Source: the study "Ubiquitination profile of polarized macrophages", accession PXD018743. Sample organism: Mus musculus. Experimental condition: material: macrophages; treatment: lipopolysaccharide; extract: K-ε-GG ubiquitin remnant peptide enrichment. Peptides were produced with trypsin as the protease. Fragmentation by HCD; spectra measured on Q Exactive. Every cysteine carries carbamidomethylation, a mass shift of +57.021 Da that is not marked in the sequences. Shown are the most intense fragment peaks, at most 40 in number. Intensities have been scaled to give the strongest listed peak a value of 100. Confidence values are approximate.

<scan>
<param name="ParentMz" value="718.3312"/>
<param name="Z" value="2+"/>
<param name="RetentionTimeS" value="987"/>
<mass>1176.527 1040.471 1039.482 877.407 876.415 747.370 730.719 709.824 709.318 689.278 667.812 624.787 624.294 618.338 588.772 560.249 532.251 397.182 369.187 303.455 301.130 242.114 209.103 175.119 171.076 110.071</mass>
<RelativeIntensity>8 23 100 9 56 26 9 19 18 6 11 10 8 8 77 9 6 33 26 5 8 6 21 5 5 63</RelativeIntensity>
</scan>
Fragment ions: 175.119 (y1+), 618.338 (y4+), 747.370 (y5+), 876.415 (y6+), 1039.482 (y7+), 1176.527 (y8+), 588.772 (y8++), 624.294 (y9++), 667.812 (y10++), 397.182 (b4+), 560.249 (b5+), 689.278 (b6+), 171.076 (b2-H2O+), 242.114 (b3-H2O+), 369.187 (a4+), 532.251 (a5+), 709.318 (parent-H2O++), 709.824 (parent-NH3++), 209.103 (int. AH), 301.130 (int. HY), 110.071 (immonium H)
Likeliest peptide: TSAHYEENK(+114.04)SR, near certain
Mods: a diglycine remnant of ubiquitin on K9; Calculated mass: 1434.6488 Da; Mass error: -0.6 ppm; Share of listed intensity explained: 90%; Bonds covered: 8 of 10; Protein's organism: Mus musculus; Measured neutral mass: 1434.648 Da